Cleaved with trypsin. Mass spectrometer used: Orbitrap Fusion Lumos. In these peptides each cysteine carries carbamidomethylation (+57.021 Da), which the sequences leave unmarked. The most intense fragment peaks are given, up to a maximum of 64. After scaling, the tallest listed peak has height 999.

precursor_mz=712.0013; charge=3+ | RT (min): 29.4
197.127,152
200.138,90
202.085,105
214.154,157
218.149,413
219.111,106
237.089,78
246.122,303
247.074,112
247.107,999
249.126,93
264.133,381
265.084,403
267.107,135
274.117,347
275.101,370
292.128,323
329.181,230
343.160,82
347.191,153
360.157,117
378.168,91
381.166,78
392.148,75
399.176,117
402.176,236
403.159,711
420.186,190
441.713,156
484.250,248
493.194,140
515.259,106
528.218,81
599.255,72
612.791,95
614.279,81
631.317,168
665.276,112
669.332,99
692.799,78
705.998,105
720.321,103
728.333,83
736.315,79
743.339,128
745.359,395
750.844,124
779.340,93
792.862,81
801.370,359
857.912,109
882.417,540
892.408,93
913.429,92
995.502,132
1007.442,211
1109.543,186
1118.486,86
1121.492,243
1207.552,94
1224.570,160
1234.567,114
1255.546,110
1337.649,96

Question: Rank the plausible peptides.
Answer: QYQITM[+31.9898]LDNLHNFHEAK
Conf.: 0.90

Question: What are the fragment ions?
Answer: y_2-H2O = 200.138, y_2 = 218.149, int TM[+31.9898]-CO = 237.089, int TM[+31.9898]-H2O = 247.074, a_2 = 264.133, int TM[+31.9898] = 265.084, int HE = 267.107, b_2-H2O = 274.117, b_2-NH3 = 275.101, b_2 = 292.128, y_3-H2O = 329.181, int LDN = 343.160, y_3 = 347.191, int ITM[+31.9898]-H2O = 360.157, int ITM[+31.9898] = 378.168, int M[+31.9898]LD = 392.148, int HNF = 399.176, b_3-H2O = 402.176, b_3-NH3 = 403.159, b_3 = 420.186, y_7^2+ = 441.713, y_4 = 484.250, int TM[+31.9898]LD = 493.194, b_4-H2O = 515.259, int NFHE = 528.218, y_10^2+ = 612.791, y_5 = 631.317, y_11^2+ = 669.332, p-H2O^3+ = 705.998, y_6-NH3 = 728.333, b_12-H2O^2+ = 743.339, y_6 = 745.359, y_12^2+ = 750.844, b_6-H2O = 779.340, y_13-NH3^2+ = 792.862, y_13^2+ = 801.370, y_14^2+ = 857.912, y_7 = 882.417, y_15-NH3^2+ = 913.429, y_8 = 995.502, b_8-H2O = 1007.442, y_9 = 1109.543, b_9-H2O = 1121.492, y_10-NH3 = 1207.552, y_10 = 1224.570, b_10-H2O = 1234.567, y_11 = 1337.649

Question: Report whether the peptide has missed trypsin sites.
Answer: The peptide contains none.

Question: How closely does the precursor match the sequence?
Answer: Against the calculated m/z of 712.0056, the error is -6.0 ppm.

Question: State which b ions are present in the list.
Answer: b2 and b3.